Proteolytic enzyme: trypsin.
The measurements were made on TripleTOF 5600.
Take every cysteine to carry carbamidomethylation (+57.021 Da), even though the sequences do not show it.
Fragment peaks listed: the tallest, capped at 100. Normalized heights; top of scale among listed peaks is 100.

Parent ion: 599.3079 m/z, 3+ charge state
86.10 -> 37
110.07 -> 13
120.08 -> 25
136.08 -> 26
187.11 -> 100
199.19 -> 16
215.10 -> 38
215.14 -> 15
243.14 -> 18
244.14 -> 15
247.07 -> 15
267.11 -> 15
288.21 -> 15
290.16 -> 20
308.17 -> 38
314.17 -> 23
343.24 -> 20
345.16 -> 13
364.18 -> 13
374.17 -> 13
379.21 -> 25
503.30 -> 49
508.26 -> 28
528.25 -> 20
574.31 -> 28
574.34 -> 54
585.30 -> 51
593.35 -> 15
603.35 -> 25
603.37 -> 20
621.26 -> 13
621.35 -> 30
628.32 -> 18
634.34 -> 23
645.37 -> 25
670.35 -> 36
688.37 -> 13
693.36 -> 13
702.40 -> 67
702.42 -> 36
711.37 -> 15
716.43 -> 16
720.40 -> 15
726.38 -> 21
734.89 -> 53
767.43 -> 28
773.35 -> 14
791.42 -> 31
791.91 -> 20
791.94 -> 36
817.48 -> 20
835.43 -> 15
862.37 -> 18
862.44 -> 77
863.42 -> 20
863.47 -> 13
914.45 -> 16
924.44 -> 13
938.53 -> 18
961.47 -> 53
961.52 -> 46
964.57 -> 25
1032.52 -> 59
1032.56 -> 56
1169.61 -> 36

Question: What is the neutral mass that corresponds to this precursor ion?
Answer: In daltons, 1794.902, from (m/z − 1.00728) × 3.

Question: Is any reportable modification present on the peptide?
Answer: None.

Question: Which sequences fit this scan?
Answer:
#1 DVLEAVHAVCGAASQLR - confident, 99%

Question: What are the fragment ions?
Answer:
288.21	y2
503.30	y4
574.34	y5
645.37	y6
702.40	y7
862.44	y8
961.47	y9
1032.52	y10
1169.61	y11
585.30	y11^2
670.35	y13^2
734.89	y14^2
791.42	y15^2
215.10	b2
835.43	b8
508.26	y10-NH3^2
726.38	y14-NH3^2
187.11	a2
308.17	AVH internal
379.21	AVHA internal
86.10	imm L/I
110.07	imm H